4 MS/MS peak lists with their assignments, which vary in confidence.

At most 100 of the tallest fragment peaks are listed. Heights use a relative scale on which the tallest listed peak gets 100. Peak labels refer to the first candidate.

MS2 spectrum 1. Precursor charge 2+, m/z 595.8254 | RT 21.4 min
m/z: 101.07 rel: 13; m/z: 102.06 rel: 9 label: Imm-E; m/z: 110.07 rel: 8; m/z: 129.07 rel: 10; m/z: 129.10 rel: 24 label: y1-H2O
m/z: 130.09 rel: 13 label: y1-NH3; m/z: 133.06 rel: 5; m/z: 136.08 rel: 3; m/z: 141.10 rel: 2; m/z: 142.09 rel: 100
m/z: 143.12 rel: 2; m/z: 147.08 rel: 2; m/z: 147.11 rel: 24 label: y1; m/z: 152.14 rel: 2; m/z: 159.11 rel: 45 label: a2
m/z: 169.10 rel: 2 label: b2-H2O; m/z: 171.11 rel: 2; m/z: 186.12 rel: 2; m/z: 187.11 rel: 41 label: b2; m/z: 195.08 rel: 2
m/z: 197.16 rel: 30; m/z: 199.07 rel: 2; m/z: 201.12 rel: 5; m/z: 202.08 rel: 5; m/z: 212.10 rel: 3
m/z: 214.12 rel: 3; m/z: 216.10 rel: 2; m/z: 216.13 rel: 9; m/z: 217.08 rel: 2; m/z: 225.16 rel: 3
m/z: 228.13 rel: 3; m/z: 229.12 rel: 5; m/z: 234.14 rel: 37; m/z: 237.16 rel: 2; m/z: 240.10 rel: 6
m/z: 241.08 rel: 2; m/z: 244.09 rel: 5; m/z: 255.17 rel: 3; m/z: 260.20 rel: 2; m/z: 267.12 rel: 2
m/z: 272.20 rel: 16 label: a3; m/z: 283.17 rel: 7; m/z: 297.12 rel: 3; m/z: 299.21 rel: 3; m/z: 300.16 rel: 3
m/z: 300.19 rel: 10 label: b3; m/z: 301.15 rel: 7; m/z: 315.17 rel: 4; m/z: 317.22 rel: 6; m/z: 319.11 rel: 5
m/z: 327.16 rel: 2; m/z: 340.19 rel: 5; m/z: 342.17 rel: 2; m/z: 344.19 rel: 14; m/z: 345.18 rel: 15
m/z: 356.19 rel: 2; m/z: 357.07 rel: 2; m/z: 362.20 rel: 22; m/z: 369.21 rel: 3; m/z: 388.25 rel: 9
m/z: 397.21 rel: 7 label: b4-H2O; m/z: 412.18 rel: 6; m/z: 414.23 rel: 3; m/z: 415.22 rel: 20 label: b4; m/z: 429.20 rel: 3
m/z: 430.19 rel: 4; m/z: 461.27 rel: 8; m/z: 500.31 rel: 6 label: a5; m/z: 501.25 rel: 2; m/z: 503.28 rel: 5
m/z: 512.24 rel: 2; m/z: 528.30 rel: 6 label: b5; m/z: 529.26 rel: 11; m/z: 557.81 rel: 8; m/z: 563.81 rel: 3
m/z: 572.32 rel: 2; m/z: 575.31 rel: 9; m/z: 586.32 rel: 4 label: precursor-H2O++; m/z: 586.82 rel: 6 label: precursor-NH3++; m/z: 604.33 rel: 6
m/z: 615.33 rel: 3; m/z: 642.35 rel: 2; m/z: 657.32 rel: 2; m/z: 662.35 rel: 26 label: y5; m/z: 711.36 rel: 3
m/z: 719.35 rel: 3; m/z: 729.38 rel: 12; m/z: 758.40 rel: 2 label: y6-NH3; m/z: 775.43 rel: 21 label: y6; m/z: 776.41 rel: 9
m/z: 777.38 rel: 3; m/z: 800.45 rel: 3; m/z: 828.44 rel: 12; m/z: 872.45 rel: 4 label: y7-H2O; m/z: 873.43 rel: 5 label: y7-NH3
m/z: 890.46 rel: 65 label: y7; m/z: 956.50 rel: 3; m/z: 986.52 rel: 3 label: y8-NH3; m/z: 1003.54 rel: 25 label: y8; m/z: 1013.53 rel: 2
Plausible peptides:
#1 VSLDLERETK isolated at M+1 (0.99)
Elemental formula: C50H88N14O19
Observed mass: 1189.636 Da (M+1 peak)
Residues whose order the peaks leave open: V1-S2, E6-T9

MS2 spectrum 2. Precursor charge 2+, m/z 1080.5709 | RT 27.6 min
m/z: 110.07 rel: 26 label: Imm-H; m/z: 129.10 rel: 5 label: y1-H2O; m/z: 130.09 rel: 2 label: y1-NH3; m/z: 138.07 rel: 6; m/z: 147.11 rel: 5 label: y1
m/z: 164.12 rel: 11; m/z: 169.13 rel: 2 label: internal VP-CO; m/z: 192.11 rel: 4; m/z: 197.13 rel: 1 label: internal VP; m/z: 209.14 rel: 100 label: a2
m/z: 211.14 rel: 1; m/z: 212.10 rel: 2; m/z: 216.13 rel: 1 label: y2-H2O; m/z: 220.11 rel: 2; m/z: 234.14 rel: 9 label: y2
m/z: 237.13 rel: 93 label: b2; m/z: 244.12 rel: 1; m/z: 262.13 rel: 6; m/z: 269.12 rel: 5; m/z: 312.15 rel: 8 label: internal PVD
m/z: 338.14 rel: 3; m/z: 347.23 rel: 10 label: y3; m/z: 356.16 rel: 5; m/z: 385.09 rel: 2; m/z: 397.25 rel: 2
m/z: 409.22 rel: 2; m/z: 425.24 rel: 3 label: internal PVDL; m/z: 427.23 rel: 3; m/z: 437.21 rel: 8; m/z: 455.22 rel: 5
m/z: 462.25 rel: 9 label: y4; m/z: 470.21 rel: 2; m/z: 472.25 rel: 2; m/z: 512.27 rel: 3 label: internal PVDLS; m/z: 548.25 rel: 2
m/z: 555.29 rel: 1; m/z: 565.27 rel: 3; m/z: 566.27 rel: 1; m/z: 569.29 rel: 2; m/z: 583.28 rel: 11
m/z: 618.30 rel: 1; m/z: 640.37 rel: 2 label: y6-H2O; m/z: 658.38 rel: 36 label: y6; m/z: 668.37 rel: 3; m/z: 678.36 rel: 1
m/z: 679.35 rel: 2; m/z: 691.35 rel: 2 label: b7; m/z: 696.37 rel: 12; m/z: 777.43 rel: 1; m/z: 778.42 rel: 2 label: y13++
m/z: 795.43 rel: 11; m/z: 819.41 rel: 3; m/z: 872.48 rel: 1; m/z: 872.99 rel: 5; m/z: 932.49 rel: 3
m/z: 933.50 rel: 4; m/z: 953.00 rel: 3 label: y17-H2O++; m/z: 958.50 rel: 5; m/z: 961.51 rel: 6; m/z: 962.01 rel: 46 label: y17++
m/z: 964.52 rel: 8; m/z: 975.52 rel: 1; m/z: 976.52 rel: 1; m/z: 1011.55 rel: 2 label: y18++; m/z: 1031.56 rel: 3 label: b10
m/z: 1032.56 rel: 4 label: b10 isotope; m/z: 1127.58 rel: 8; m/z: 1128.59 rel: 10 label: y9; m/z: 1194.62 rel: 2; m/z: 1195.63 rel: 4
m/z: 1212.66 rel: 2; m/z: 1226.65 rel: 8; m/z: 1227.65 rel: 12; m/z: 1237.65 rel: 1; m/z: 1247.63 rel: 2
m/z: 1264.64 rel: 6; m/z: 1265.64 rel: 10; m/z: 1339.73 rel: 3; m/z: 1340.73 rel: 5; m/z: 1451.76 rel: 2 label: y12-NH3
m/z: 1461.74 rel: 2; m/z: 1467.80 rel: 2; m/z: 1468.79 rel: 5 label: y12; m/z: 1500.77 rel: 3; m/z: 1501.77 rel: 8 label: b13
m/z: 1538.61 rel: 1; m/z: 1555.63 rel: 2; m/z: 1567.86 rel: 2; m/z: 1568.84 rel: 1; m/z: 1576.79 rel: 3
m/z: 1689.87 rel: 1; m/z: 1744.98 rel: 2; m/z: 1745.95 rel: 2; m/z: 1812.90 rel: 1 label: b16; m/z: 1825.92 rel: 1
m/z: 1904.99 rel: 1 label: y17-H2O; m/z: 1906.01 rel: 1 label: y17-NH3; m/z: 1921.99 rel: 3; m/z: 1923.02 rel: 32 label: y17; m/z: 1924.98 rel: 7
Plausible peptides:
#1 HVPGRGSVQIVY[+79.9663]KPVDLSK isolated at M+1 (0.98)
Elemental formula: C94H156N27O29P
Observed mass: 2159.127 Da (M+1 peak)
Residues whose order the peaks leave open: P3-G6, V8-I10, V11-K13, P14-V15

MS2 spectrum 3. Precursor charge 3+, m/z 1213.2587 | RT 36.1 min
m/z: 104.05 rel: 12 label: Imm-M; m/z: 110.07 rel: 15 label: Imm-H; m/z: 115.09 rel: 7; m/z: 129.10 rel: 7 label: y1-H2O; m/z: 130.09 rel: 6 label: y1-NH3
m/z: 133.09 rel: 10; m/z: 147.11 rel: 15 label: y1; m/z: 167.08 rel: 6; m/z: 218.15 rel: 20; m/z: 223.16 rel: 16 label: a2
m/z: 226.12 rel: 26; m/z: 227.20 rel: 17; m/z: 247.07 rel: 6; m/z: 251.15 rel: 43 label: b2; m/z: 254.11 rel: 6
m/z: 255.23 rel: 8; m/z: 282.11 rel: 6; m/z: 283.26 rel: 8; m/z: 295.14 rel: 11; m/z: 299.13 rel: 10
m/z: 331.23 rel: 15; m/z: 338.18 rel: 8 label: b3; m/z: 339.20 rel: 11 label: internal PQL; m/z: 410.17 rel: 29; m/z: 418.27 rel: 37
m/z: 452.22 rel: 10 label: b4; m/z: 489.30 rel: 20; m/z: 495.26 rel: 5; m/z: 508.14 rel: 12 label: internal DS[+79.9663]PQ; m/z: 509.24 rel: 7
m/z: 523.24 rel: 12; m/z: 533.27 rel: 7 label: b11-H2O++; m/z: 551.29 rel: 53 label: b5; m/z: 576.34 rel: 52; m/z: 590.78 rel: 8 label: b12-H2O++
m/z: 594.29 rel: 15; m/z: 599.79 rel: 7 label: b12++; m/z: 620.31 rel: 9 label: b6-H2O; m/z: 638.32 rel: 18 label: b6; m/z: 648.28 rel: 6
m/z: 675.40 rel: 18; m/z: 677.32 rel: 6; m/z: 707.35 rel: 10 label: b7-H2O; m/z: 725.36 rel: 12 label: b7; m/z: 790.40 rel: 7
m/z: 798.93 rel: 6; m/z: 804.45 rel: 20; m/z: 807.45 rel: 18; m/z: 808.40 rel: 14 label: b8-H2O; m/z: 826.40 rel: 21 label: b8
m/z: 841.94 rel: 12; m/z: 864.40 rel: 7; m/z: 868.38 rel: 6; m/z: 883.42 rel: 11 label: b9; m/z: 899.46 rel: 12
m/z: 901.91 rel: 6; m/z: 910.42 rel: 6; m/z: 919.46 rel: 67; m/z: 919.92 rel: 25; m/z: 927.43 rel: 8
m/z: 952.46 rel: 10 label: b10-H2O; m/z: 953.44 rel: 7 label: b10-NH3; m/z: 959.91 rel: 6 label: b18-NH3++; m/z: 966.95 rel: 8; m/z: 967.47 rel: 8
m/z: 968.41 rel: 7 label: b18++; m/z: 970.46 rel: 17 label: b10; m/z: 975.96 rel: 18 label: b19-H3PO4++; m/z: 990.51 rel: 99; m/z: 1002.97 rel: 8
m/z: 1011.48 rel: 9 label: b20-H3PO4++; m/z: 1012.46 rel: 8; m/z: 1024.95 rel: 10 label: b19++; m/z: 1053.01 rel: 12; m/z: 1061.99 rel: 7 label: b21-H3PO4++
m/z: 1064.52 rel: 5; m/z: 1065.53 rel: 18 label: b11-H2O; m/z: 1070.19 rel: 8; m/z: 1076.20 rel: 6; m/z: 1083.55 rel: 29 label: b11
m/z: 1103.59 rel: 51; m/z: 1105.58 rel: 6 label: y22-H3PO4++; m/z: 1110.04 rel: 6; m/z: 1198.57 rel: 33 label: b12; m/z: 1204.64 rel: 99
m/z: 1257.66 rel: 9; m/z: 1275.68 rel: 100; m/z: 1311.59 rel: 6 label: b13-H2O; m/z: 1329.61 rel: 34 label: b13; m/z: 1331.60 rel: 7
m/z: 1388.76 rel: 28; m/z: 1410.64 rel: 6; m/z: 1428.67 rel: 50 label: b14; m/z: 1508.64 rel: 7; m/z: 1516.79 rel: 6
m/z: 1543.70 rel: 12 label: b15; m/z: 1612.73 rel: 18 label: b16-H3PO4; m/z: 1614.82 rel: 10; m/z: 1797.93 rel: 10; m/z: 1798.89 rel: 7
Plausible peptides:
#1 HLSNVSSTGSIDMVDS[+79.9663]PQLATLADEVSASLAKQGK isolated at M+1 (0.98)
Elemental formula: C149H251N42O59PS
Observed mass: 3636.754 Da (M+1 peak)
Residues whose order the peaks leave open: H1-L2, S16-Q18, A20-G34

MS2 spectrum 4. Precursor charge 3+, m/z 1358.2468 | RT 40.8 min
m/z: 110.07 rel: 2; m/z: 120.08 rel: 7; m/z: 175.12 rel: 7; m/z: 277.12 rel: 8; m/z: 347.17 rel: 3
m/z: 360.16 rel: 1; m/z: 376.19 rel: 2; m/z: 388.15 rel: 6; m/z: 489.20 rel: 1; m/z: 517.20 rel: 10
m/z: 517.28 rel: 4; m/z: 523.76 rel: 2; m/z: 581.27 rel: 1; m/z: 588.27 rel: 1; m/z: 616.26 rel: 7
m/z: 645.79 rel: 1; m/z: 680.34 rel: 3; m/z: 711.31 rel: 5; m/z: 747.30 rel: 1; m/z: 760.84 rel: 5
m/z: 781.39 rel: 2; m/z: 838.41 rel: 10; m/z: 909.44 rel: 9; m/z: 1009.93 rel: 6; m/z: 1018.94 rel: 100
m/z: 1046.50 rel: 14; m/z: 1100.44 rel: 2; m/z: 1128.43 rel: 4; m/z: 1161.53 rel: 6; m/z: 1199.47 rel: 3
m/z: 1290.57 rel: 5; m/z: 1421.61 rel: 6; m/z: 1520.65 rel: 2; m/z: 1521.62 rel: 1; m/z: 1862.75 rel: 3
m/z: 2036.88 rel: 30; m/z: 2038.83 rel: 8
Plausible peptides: not identified
Observed mass: 4071.719 Da

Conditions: The digesting enzyme was trypsin. Acquisition instrument: Q Exactive.